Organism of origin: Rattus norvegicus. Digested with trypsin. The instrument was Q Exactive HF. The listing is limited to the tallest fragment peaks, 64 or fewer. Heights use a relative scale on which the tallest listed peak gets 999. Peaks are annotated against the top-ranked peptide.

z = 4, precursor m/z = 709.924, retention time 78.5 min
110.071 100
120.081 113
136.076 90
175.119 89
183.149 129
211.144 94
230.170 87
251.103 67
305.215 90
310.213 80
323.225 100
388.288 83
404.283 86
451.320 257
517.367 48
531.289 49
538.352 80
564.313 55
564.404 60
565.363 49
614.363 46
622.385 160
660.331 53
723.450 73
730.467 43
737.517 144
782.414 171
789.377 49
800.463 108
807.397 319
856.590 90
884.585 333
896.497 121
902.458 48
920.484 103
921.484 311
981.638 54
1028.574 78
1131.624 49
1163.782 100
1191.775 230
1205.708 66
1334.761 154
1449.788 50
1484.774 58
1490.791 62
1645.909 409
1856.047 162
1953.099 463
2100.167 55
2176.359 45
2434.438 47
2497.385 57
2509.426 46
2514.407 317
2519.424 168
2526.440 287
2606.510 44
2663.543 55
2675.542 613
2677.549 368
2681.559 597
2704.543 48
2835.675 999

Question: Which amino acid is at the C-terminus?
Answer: Arginine, symbol R.

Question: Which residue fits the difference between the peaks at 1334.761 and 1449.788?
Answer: With a residue mass of 115.027, aspartate (D) matches the gap of 115.027.

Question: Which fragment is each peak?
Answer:
* 175.119 = y1 +R
* 531.289 = y4 +EIN
* 660.331 = y5 +E
* 789.377 = y6 +E
* 902.458 = y7 +L
* 1334.761 = y8 +K(tmtpro)
* 1449.788 = y9 +D
* 1645.909 = y11 +PV
* 1856.047 = y13 +PL
* 1953.099 = y14 +P
* 2100.167 = y15 +F
* 737.517 = b1 +(tmtpro)-K(tmtpro)
* 884.585 = b2 +F
* 981.638 = b3 +P
* 1191.775 = b5 +PL
* 856.590 = a2
* 1163.782 = a5
* 310.213 = internal LPV
* 120.081 = F immonium
* 305.215 = intact tag

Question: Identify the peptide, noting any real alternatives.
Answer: (tmtpro)-K(tmtpro)FPPLPVDK(tmtpro)LEEEINR (confident, 99%)

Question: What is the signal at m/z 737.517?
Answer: Peak at m/z 737.517, assigned b1: the first residue (K), charge 1+.

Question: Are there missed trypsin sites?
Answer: Yes, 2; the enzyme did not cut after K1 and K9.